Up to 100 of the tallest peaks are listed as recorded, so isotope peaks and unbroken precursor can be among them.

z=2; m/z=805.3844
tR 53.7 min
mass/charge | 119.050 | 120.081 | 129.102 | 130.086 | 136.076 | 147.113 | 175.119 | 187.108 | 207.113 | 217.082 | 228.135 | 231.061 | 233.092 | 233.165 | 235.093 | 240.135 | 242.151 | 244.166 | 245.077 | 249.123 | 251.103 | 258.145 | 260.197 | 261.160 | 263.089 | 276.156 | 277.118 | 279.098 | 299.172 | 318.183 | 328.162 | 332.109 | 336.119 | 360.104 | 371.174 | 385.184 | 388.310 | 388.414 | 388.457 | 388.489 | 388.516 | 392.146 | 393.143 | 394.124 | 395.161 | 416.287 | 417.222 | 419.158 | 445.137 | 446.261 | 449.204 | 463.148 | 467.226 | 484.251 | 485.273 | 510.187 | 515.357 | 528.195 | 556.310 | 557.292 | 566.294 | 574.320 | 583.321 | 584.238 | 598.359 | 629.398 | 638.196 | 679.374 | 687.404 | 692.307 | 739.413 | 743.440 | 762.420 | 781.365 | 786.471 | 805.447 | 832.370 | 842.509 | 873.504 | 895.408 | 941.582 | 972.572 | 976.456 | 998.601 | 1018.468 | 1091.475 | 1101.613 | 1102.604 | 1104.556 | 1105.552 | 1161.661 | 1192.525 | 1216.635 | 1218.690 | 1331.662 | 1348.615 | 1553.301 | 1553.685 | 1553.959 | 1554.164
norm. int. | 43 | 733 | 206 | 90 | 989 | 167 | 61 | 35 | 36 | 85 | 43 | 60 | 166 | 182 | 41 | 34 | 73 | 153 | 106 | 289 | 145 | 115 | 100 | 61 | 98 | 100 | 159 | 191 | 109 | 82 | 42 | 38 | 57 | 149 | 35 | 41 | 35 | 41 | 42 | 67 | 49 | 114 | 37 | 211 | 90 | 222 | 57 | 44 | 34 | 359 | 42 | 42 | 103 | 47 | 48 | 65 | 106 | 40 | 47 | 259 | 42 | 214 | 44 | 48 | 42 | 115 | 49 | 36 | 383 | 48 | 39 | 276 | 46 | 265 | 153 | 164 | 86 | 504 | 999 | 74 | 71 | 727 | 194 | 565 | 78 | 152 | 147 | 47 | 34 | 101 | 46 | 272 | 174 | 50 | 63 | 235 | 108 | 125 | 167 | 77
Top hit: YDDN(+0.98)EVSVIQGIEK (almost certain)
PTMs: deamidation on N4
Molecular formula: C69H108N16O28
Calculated monoisotopic mass: 1608.7519 Da
Explained intensity: 42%
Cleavages seen: 11 of 13
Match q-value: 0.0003
Residues the ladder does not order: Y1-D2, G11-I12
Explained peaks: 129.102 (y1-H2O), 130.086 (y1-NH3), 136.076 (immonium Y), 147.113 (y1), 251.103 (a2), 258.145 (y2-H2O), 276.156 (y2), 279.098 (b2), 299.172 (int(IQG)), 360.104 (int(DN(+0.98)E)), 394.124 (b3), 446.261 (y4), 556.310 (y5-H2O), 557.292 (y5-NH3), 574.320 (y5), 638.196 (b5), 687.404 (y6), 786.471 (y7), 873.504 (y8), 972.572 (y9), 1101.613 (y10), 1216.635 (y11), 1331.662 (y12)

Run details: The sample: organism: Treponema phagedenis; material: cell pellet. The digest was prepared with trypsin. The mass spectrometer was Q Exactive.